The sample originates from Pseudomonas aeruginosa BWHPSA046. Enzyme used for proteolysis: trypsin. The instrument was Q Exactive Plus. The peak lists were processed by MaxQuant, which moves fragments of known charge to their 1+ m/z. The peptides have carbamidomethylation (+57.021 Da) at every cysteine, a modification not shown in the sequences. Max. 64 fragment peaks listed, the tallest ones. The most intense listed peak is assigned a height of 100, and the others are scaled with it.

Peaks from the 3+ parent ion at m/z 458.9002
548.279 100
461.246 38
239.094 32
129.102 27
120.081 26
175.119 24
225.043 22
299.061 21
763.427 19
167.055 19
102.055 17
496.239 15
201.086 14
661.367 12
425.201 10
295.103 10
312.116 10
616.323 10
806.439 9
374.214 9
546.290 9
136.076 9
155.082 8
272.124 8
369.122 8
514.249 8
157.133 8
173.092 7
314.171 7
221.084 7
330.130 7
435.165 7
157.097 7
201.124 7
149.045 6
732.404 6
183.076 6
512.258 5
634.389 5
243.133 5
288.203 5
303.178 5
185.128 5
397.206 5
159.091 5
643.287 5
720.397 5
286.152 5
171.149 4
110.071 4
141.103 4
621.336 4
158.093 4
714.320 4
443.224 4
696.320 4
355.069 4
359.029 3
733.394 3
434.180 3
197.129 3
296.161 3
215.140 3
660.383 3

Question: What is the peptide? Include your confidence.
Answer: EAELAEALSSAQR
Assignment confidence: secure, 99%

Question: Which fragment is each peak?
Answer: 102.055 [a_1], 157.133 [int(LA-CO)], 158.093 [y_1-NH3], 173.092 [a_2], 175.119 [y_1], 183.076 [b_2-H2O], 185.128 [int(LA)], 201.086 [b_2], 201.124 [int(LS)], 215.140 [int(EL-CO)], 243.133 [int(EL)], 272.124 [int(AEA)], 286.152 [y_2-NH3], 296.161 [int(AEL-H2O)], 303.178 [y_2], 312.116 [b_3-H2O], 314.171 [int(AEL)], 330.130 [b_3], 374.214 [y_3], 425.201 [b_4-H2O], 461.246 [y_4], 496.239 [b_5-H2O], 514.249 [b_5], 548.279 [y_5], 643.287 [b_6], 661.367 [y_6], 696.320 [b_7-H2O], 714.320 [b_7], 732.404 [y_7]